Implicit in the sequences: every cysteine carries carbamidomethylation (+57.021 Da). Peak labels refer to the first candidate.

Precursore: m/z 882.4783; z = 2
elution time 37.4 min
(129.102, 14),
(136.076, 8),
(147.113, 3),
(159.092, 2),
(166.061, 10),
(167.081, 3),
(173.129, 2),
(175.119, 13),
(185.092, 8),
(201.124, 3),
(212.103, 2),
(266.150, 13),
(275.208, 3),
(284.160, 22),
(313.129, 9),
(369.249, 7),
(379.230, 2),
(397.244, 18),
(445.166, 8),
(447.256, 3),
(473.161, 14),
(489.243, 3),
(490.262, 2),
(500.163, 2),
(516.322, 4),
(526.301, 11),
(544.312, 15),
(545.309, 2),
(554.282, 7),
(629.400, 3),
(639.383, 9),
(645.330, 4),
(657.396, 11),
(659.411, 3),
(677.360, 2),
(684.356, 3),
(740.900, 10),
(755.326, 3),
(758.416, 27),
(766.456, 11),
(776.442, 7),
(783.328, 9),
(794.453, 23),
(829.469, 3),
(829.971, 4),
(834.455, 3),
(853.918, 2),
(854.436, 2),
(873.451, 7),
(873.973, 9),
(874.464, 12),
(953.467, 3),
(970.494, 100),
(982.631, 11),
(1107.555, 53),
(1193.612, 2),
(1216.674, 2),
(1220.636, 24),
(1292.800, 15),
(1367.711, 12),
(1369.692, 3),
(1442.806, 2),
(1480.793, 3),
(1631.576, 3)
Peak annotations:
167.081: b2-H2O
175.119: y1
185.092: b2
266.150: b3-H2O
284.160: b3
369.249: a4
379.230: b4-H2O
397.244: b4
489.243: y5
526.301: b5-H2O
544.312: b5
554.282: y11 2+
629.400: a6
639.383: b6-H2O
645.330: y7
657.396: b6
684.356: y13 2+
740.900: y14 2+
758.416: y8
766.456: a7
776.442: b7-H2O
794.453: b7
873.451: y9
953.467: y10-NH3
970.494: y10
1107.555: y11
1220.636: y12
1367.711: y13
1480.793: y14
Possible identities:
1. PSVLFLHPDLGVGGAER 0.99
Monoisotopic mass: 1762.9366 Da | Precursor mass error: +3.1 ppm | Share of listed intensity explained: 70% | Cleavages seen: 11 of 16 | From protein: Alpha-1,3/1,6-mannosyltransferase ALG2 (ALG2, Q9H553) | Residues: 15-31 | Taxon: Homo sapiens | Order not fixed by the main ion series: P1-S2, G11-V12, G13-E16

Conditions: Source species: Homo sapiens. Fragmentation mode: HCD.